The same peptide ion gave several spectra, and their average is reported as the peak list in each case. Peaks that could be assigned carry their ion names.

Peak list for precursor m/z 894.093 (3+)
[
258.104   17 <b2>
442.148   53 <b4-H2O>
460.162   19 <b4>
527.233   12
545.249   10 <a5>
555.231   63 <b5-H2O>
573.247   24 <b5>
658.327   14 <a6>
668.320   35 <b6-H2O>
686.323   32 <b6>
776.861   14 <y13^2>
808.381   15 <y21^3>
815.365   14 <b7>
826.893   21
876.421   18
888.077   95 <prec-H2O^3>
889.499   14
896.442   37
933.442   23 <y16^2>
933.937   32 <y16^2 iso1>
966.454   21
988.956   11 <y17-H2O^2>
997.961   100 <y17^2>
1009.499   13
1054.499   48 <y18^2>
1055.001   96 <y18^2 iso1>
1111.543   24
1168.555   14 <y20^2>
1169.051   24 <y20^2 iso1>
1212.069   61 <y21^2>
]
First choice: EQSDLIEDVVDEVVHAYHHGFNK
Confidence: 90%
Mods: none | Molecular formula: C118H174N32O40 | Theoretical neutral mass: 2679.2565 Da | Share of listed intensity explained: 83% | Cleavages seen: 7 of 22 | Residues whose order the peaks leave open: E1-Q2, D8-V10, D11-K23

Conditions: Organism(s): Zea mays. Fragmentation was done with CID.